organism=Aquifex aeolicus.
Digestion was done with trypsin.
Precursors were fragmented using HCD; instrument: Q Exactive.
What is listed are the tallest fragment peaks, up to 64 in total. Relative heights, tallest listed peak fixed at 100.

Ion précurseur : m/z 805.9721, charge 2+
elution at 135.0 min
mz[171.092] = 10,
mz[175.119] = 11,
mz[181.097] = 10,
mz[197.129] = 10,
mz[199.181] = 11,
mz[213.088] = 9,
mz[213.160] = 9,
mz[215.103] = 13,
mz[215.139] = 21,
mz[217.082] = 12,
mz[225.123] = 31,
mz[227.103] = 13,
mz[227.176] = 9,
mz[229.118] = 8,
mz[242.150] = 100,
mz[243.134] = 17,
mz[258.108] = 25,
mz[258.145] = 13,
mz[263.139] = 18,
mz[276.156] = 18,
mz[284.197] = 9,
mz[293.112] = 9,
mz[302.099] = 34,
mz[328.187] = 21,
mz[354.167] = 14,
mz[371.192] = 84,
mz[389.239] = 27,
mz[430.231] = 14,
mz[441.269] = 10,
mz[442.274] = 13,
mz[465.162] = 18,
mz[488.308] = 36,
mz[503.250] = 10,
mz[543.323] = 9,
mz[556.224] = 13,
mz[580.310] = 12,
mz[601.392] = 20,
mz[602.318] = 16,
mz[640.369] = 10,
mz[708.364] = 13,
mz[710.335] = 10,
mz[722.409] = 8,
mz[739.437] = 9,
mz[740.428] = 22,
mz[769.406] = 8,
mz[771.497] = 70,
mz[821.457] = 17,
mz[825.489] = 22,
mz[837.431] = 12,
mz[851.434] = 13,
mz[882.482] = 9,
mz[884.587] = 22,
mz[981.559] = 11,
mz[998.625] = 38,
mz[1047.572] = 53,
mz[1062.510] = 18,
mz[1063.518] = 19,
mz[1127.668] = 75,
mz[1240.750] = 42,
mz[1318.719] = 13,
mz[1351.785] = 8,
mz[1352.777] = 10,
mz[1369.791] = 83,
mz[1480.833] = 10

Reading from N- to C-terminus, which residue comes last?
Lysine, symbol K.

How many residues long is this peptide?
Residue count: 14.

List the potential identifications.
IQEIENLGLIVLEK
ID confidence: 99%
Not ruled out: none

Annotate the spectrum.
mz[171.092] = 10 [?],
mz[175.119] = 11 [?],
mz[181.097] = 10 [?],
mz[197.129] = 10 [?],
mz[199.181] = 11 [internal-LI-CO],
mz[213.088] = 9 [?],
mz[213.160] = 9 [internal-IV],
mz[215.103] = 13 [?],
mz[215.139] = 21 [internal-EI-CO],
mz[217.082] = 12 [?],
mz[225.123] = 31 [b2-NH3],
mz[227.103] = 13 [?],
mz[227.176] = 9 [internal-LI],
mz[229.118] = 8 [?],
mz[242.150] = 100 [b2],
mz[243.134] = 17 [internal-EI],
mz[258.108] = 25 [internal-QE],
mz[258.145] = 13 [y2-H2O],
mz[263.139] = 18 [?],
mz[276.156] = 18 [y2],
mz[284.197] = 9 [internal-LGL],
mz[293.112] = 9 [?],
mz[302.099] = 34 [?],
mz[328.187] = 21 [?],
mz[354.167] = 14 [b3-NH3],
mz[371.192] = 84 [b3],
mz[389.239] = 27 [y3],
mz[430.231] = 14 [?],
mz[441.269] = 10 [?],
mz[442.274] = 13 [?],
mz[465.162] = 18 [?],
mz[488.308] = 36 [y4],
mz[503.250] = 10 [?],
mz[543.323] = 9 [?],
mz[556.224] = 13 [?],
mz[580.310] = 12 [?],
mz[601.392] = 20 [y5],
mz[602.318] = 16 [?],
mz[640.369] = 10 [?],
mz[708.364] = 13 [?],
mz[710.335] = 10 [b6-NH3],
mz[722.409] = 8 [?],
mz[739.437] = 9 [?],
mz[740.428] = 22 [y13-H2O(2+)],
mz[769.406] = 8 [?],
mz[771.497] = 70 [y7],
mz[821.457] = 17 [?],
mz[825.489] = 22 [?],
mz[837.431] = 12 [?],
mz[851.434] = 13 [?],
mz[882.482] = 9 [?],
mz[884.587] = 22 [y8],
mz[981.559] = 11 [?],
mz[998.625] = 38 [y9],
mz[1047.572] = 53 [?],
mz[1062.510] = 18 [?],
mz[1063.518] = 19 [?],
mz[1127.668] = 75 [y10],
mz[1240.750] = 42 [y11],
mz[1318.719] = 13 [?],
mz[1351.785] = 8 [y12-H2O],
mz[1352.777] = 10 [y12-NH3],
mz[1369.791] = 83 [y12],
mz[1480.833] = 10 [y13-NH3]

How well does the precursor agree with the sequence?
Theoretical m/z 805.9718; mass error +0.4 ppm.

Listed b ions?
b2 and b3.

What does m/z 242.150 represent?
m/z 242.150, ion b2, the first 2 residues (IQ), charge 1+.